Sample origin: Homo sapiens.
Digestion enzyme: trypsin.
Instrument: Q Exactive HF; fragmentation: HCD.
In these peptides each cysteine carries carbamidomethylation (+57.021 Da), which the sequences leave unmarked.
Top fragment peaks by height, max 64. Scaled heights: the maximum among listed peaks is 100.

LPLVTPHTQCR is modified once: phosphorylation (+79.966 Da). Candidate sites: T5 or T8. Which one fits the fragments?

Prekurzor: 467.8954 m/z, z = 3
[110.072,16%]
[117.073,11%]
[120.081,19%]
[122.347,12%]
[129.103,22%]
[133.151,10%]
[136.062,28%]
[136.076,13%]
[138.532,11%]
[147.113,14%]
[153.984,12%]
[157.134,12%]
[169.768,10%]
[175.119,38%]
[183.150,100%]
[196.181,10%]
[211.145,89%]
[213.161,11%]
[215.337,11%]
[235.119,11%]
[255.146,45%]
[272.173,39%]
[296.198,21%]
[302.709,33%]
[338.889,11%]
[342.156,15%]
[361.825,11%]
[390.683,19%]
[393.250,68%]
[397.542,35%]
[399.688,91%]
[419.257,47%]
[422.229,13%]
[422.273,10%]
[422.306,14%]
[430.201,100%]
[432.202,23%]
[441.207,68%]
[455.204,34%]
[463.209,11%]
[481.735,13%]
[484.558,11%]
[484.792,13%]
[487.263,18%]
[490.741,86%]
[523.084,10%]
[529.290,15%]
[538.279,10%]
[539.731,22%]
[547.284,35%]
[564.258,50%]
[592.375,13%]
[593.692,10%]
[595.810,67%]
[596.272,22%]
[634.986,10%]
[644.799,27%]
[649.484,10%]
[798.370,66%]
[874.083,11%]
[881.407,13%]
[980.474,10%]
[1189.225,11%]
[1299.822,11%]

A fit to y6++ at 399.688, y4 at 564.258 and y6 at 798.370 is obtained with T5 and not with T8. The position is T5, as in LPLVT(ph)PHTQCR.

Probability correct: 99%
Annotation:
ion	m/z
imm H	110.072
y1	175.119
a2	183.150
b2	211.145
LV internal	213.161
PH internal	235.119
y5-H2O++	342.156
y6-H2O++	390.683
y6++	399.688
y10+++	430.201
y7-H3PO4++	441.207
y3	463.209
y8-H3PO4++	490.741
y8++	539.731
y9-H3PO4++	547.284
y4	564.258
y10-H3PO4++	595.810
y9++	596.272
y10++	644.799
y6	798.370
y7-H3PO4	881.407
y8-H3PO4	980.474